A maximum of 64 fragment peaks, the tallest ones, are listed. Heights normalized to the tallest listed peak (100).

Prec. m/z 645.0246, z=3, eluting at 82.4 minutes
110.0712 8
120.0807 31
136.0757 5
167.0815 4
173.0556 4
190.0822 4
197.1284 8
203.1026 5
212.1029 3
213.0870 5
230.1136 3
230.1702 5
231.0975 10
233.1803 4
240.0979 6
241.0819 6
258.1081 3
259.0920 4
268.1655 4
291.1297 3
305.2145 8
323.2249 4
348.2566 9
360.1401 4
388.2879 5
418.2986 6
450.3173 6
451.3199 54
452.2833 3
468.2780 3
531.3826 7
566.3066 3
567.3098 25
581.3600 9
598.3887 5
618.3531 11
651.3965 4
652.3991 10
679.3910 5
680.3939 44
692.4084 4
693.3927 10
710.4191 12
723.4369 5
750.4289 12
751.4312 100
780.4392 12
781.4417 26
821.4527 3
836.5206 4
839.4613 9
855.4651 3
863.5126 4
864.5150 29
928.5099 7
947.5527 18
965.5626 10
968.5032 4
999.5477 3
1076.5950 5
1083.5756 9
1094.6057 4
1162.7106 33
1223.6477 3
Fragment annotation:
* 751.43 = b4+
* 451.32 = y1+
* 680.39 = b3+
* 120.08 = imm(F)
* 864.52 = b5+
* 567.31 = b2+
* 947.55 = b6-H2O+
* 710.42 = y3+
* 693.39 = y3-NH3+
* 965.56 = b6+
* 652.40 = a3+
* 231.10 = internal TE
* 839.46 = y4+
* 305.21 = tag ion
* 241.08 = internal EE-H2O
* 240.10 = internal EQ-H2O
* 1076.60 = b7-H2O+
* 213.09 = internal TE-H2O
* 723.44 = a4+
* 203.10 = internal TE-CO
* 692.41 = y3-H2O+
* 1094.61 = b7+
* 968.50 = y5+
* 259.09 = internal EE
* 836.52 = a5+
* 360.14 = internal TEE
* 821.45 = y4-H2O+
* 230.11 = internal EQ-CO
* 452.28 = b1+
* 258.11 = internal EQ
* 1223.65 = b8+
Best candidate: [+304.2071]-FDLALTEEQMK[+304.2071] (99%)
Molecular formula: C74[13C]14H143N15[15N]4O26S
Calculated mass: 1932.0523 Da
Precursor mass error: -0.2 ppm
Bonds covered: 9 of 10
Protein match: Large ribosomal subunit protein bL19m (Mrpl19, A6IAH2)
Residues: 245-255
Neutral mass: 1932.052 Da

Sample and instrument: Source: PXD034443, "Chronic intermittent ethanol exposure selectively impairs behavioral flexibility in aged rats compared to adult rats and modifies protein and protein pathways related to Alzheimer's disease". Origin (species): Rattus norvegicus. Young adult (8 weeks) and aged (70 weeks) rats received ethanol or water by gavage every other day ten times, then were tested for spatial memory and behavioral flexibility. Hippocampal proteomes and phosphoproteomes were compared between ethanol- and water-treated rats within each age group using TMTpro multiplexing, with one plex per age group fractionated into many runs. Protease: trypsin. Data acquired on Q Exactive HF.